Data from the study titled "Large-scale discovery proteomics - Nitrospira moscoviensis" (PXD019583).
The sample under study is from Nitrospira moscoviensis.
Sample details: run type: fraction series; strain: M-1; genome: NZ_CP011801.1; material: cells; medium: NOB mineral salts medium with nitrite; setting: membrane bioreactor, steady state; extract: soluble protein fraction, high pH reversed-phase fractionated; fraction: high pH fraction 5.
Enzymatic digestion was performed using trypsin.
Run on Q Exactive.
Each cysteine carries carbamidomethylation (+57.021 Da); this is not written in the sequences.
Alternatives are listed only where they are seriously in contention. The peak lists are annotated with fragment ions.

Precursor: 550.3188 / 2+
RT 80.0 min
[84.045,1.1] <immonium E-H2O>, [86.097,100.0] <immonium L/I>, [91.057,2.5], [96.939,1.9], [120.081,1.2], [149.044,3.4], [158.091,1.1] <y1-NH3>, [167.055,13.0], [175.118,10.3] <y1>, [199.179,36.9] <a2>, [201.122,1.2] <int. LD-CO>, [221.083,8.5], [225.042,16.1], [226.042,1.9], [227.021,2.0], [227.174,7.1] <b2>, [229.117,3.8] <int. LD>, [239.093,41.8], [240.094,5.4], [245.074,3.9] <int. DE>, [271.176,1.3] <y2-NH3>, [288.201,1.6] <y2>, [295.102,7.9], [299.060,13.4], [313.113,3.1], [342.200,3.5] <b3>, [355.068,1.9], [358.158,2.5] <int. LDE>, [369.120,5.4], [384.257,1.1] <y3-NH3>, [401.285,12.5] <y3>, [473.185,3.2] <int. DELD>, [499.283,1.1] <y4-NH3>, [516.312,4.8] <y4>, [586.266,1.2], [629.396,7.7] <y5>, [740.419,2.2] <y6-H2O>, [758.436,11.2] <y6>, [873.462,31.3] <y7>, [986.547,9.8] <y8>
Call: ILDELDLLR
Estimated probability: 0.99
Monoisotopic mass: 1098.6285 Da | Precursor mass error: -4.9 ppm | Intensity explained: 66% | From protein: Cell shape-determining protein MreB (mreB, A0A0K2G8L5) | Position in protein: 329-337 | Protein's organism: Nitrospira moscoviensis | Observed mass: 1098.623 Da